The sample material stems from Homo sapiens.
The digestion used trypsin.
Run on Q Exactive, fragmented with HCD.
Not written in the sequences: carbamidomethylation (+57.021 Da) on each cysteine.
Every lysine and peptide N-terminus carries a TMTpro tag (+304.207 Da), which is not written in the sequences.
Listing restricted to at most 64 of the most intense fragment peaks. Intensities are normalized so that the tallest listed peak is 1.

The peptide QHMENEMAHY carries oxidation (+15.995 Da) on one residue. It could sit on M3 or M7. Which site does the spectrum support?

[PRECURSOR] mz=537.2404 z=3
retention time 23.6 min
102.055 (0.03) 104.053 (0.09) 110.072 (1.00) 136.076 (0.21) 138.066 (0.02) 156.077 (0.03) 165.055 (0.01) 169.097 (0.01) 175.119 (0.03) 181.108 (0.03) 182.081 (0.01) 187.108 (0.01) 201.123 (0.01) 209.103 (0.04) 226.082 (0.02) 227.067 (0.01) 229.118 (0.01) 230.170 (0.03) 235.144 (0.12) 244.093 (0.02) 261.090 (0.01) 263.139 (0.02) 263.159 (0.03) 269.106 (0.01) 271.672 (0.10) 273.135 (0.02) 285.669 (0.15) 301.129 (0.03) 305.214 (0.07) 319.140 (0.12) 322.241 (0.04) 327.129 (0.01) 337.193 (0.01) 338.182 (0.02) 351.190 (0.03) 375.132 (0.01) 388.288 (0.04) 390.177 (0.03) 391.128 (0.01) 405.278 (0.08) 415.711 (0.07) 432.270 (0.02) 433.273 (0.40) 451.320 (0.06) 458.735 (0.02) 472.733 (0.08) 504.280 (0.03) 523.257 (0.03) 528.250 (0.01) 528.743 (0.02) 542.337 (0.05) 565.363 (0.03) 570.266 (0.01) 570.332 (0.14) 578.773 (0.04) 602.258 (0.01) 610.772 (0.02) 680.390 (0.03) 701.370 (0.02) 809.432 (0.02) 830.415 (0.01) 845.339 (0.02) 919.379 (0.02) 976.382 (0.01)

Evidence: b3 2+ at 351.190, b4 2+ at 415.711 and b5 2+ at 472.733. Fits M7. Does not fit M3. Position of the modification: M7. Written out: QHMENEM[Oxidation]AHY.

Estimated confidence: very strong
Matched peaks: 102.055 = E immonium | 104.053 = M immonium | 110.072 = H immonium | 136.076 = Y immonium | 181.108 = AH-CO internal | 182.081 = y1 | 209.103 = AH internal | 226.082 = EN-H2O internal | 244.093 = EN internal | 261.090 = ME internal | 269.106 = HM internal | 285.669 = b2 2+ | 301.129 = y2-H2O | 305.214 = intact tag | 319.140 = y2 | 351.190 = b3 2+ | 375.132 = MEN internal | 390.177 = y3 | 391.128 = NEM[Oxidation] internal | 405.278 = a1 | 415.711 = b4 2+ | 433.273 = b1 | 472.733 = b5 2+ | 528.250 = b6-H2O 2+ | 528.743 = b6-NH3 2+ | 542.337 = a2 | 570.332 = b2 | 602.258 = b7-NH3 2+ | 610.772 = b7 2+ | 701.370 = b3 | 830.415 = b4 | 845.339 = y7-CH4SO | 976.382 = y8-CH4SO